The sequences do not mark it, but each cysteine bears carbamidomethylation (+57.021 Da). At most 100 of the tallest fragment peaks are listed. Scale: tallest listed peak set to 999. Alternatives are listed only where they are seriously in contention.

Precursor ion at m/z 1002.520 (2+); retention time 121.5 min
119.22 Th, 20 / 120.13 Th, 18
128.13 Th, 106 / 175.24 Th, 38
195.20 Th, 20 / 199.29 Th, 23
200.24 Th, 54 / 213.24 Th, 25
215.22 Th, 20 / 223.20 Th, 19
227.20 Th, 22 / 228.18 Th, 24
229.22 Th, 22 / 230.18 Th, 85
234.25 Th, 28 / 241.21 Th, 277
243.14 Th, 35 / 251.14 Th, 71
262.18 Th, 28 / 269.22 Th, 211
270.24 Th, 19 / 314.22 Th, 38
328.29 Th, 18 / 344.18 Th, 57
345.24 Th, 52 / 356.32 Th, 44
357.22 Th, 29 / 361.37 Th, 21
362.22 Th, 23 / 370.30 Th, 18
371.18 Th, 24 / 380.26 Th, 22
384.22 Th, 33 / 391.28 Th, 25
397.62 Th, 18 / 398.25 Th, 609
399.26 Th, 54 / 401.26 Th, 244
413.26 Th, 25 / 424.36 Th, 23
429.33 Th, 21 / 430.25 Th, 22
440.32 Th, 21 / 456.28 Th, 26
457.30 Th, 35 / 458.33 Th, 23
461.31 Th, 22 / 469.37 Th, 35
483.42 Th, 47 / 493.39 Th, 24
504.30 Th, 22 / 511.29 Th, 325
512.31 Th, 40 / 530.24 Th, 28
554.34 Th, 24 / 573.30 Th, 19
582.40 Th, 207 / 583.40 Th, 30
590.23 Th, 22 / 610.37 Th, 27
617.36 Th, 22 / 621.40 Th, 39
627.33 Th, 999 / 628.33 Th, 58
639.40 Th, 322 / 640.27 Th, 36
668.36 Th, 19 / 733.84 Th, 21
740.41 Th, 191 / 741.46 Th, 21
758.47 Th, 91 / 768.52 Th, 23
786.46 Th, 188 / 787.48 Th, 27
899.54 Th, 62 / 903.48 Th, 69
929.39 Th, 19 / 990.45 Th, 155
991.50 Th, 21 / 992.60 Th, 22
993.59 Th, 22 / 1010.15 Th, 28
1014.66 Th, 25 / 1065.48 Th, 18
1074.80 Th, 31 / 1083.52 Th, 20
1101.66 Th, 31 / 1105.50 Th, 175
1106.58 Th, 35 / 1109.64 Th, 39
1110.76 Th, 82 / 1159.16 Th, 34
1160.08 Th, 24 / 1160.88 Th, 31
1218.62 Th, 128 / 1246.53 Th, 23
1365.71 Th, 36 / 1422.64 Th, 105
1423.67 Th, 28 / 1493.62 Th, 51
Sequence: [Acetyl]-ILELAGFLDSYIPEPER
Match probability: 45%
Alternative assignments: [Acetyl]-IIELAGFLDSYIPEPER (45%)
The I/L forms fit the peaks equally well.
Neutral mass: 2003.025 Da
Labelled peaks under the best match: 175.24 (y1 +R) | 401.26 (y3 +PE) | 530.24 (y4 +E) | 627.33 (y5 +P) | 740.41 (y6 +I) | 903.48 (y7 +Y) | 990.45 (y8 +S) | 1105.50 (y9 +D) | 1218.62 (y10 +L) | 1365.71 (y11 +F) | 1422.64 (y12 +G) | 269.22 (b2 +[Acetyl]-IL) | 398.25 (b3 +E) | 511.29 (b4 +L) | 582.40 (b5 +A) | 639.40 (b6 +G) | 786.46 (b7 +F) | 899.54 (b8 +L) | 1014.66 (b9 +D) | 1101.66 (b10 +S) | 384.22 (y3-NH3) | 251.14 (b2-H2O) | 380.26 (b3-H2O) | 493.39 (b4-H2O) | 621.40 (b6-H2O) | 768.52 (b7-H2O) | 1083.52 (b10-H2O) | 128.13 (a1) | 241.21 (a2) | 370.30 (a3) | 483.42 (a4) | 554.34 (a5) | 758.47 (a7) | 120.13 (imm(F)) | 399.26 (b3 13C) | 583.40 (b5 13C) | 628.33 (y5 13C) | 640.27 (b6 13C) | 741.46 (y6 13C) | 787.48 (b7 13C) | 991.50 (y8 13C) | 1106.58 (y9 13C) | 1423.67 (y12 13C)

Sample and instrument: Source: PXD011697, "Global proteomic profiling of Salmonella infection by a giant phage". Recorded for this sample: organism: Salmonella enterica serovar Typhimurium; material: cells; medium: M9CA medium with glucose. Digested with trypsin. Source instrument: Orbitrap Fusion Lumos. The fragment scans are low resolution (about ±0.5 m/z).